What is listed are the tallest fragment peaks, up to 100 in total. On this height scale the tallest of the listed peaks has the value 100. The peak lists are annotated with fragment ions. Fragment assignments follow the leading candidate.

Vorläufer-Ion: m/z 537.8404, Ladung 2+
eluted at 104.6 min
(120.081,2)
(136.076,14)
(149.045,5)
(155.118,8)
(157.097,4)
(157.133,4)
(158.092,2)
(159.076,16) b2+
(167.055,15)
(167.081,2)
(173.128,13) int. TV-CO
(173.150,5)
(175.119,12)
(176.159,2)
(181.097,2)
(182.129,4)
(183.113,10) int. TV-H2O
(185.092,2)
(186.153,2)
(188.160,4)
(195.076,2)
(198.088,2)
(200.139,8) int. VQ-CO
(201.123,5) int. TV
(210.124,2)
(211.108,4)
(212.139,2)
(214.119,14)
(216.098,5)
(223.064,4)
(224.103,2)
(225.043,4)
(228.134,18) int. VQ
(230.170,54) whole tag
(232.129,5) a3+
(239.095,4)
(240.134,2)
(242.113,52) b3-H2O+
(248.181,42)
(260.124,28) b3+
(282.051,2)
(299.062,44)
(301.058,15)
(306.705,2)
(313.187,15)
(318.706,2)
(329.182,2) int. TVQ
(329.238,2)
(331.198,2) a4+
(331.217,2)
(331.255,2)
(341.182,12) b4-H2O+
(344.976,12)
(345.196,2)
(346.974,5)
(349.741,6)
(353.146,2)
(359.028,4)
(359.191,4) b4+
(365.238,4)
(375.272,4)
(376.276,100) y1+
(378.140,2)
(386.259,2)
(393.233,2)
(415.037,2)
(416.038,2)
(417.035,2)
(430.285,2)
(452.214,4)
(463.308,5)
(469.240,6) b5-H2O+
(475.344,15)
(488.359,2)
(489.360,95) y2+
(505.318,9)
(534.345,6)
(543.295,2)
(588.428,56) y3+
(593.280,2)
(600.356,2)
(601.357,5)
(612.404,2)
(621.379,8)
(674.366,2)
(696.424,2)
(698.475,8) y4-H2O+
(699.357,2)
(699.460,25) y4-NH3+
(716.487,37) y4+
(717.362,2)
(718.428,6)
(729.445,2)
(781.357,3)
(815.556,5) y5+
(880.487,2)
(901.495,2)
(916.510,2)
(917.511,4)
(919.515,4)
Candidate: TGTVQVLK(tmt) (secure, 99%)
Modified residues: a TMT 6/10/11-plex tag on K8 | Chemical formula: C45[13C]4H88N11[15N]O14 | Monoisotopic mass: 1073.6647 Da | Explained intensity: 58% | From protein: Microtubule-actin cross-linking factor 1, isoforms 6/7 (MACF1, O94854) | Location: 2842-2849 | Species: Homo sapiens | Neutral mass: 1073.666 Da

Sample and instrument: Sample species: Homo sapiens. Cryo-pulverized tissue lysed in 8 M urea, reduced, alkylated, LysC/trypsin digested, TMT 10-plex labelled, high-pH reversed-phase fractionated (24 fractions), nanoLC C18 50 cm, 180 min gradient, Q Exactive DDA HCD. Sample details: material: lung tissue; clinical group: never-smoker lung adenocarcinoma without EGFR or ALK alteration; extract: tryptic peptides, high-pH reversed-phase fraction, global proteome; fraction: 11. Protease for the digest: trypsin. Instrument and fragmentation method: Q Exactive, HCD.